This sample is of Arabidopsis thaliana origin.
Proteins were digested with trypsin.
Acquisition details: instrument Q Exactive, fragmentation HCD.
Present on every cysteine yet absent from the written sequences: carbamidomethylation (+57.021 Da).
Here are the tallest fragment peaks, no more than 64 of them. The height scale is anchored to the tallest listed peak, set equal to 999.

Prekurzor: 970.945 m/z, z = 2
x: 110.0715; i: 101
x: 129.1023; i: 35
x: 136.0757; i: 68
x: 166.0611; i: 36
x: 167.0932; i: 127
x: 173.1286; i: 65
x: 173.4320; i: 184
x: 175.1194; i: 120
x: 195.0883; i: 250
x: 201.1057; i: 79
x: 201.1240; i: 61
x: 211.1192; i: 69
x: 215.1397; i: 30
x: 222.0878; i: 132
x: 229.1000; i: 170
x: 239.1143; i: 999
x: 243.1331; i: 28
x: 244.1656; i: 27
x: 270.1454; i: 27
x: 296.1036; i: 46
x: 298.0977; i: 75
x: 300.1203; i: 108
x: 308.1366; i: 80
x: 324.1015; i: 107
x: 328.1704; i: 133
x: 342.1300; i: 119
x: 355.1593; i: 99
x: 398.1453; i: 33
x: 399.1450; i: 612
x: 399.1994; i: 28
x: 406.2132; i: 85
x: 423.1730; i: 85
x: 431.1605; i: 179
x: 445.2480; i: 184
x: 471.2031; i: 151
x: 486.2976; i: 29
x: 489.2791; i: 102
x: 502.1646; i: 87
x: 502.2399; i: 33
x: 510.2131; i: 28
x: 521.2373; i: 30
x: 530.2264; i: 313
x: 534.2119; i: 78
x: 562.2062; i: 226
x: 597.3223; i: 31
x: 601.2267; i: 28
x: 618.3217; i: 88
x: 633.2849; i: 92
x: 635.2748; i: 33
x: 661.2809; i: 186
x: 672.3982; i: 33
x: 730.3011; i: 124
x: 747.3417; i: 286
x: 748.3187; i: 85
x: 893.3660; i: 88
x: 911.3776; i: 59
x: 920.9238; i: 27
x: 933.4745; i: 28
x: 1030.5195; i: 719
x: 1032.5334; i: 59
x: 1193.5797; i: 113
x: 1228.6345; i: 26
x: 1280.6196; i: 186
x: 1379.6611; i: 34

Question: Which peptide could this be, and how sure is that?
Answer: THCYVSYPSVEEAAATR [confident]

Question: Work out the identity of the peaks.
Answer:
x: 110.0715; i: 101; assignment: immonium H
x: 129.1023; i: 35; assignment: none
x: 136.0757; i: 68; assignment: immonium Y
x: 166.0611; i: 36; assignment: none
x: 167.0932; i: 127; assignment: none
x: 173.1286; i: 65; assignment: none
x: 173.4320; i: 184; assignment: none
x: 175.1194; i: 120; assignment: y1
x: 195.0883; i: 250; assignment: none
x: 201.1057; i: 79; assignment: none
x: 201.1240; i: 61; assignment: none
x: 211.1192; i: 69; assignment: a2
x: 215.1397; i: 30; assignment: none
x: 222.0878; i: 132; assignment: none
x: 229.1000; i: 170; assignment: none
x: 239.1143; i: 999; assignment: b2
x: 243.1331; i: 28; assignment: none
x: 244.1656; i: 27; assignment: none
x: 270.1454; i: 27; assignment: none
x: 296.1036; i: 46; assignment: none
x: 298.0977; i: 75; assignment: internal HC
x: 300.1203; i: 108; assignment: none
x: 308.1366; i: 80; assignment: none
x: 324.1015; i: 107; assignment: internal CY
x: 328.1704; i: 133; assignment: none
x: 342.1300; i: 119; assignment: none
x: 355.1593; i: 99; assignment: none
x: 398.1453; i: 33; assignment: none
x: 399.1450; i: 612; assignment: b3
x: 399.1994; i: 28; assignment: none
x: 406.2132; i: 85; assignment: none
x: 423.1730; i: 85; assignment: internal CYV
x: 431.1605; i: 179; assignment: none
x: 445.2480; i: 184; assignment: none
x: 471.2031; i: 151; assignment: none
x: 486.2976; i: 29; assignment: none
x: 489.2791; i: 102; assignment: y5
x: 502.1646; i: 87; assignment: none
x: 502.2399; i: 33; assignment: none
x: 510.2131; i: 28; assignment: none
x: 521.2373; i: 30; assignment: none
x: 530.2264; i: 313; assignment: none
x: 534.2119; i: 78; assignment: a4
x: 562.2062; i: 226; assignment: b4
x: 597.3223; i: 31; assignment: none
x: 601.2267; i: 28; assignment: none
x: 618.3217; i: 88; assignment: y6
x: 633.2849; i: 92; assignment: a5
x: 635.2748; i: 33; assignment: none
x: 661.2809; i: 186; assignment: b5
x: 672.3982; i: 33; assignment: none
x: 730.3011; i: 124; assignment: b6-H2O
x: 747.3417; i: 286; assignment: none
x: 748.3187; i: 85; assignment: b6
x: 893.3660; i: 88; assignment: b7-H2O
x: 911.3776; i: 59; assignment: b7
x: 920.9238; i: 27; assignment: none
x: 933.4745; i: 28; assignment: y9
x: 1030.5195; i: 719; assignment: y10
x: 1032.5334; i: 59; assignment: none
x: 1193.5797; i: 113; assignment: y11
x: 1228.6345; i: 26; assignment: none
x: 1280.6196; i: 186; assignment: y12
x: 1379.6611; i: 34; assignment: y13

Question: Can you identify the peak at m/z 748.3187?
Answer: What appears at m/z 748.3187 is b6, namely the first 6 residues (THCYVS), charge 1+.

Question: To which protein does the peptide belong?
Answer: SAP domain-containing protein (AXX17_At4g45060, A0A178V0X9), residues 493 to 509; the same sequence is also encoded elsewhere (other genes: 2).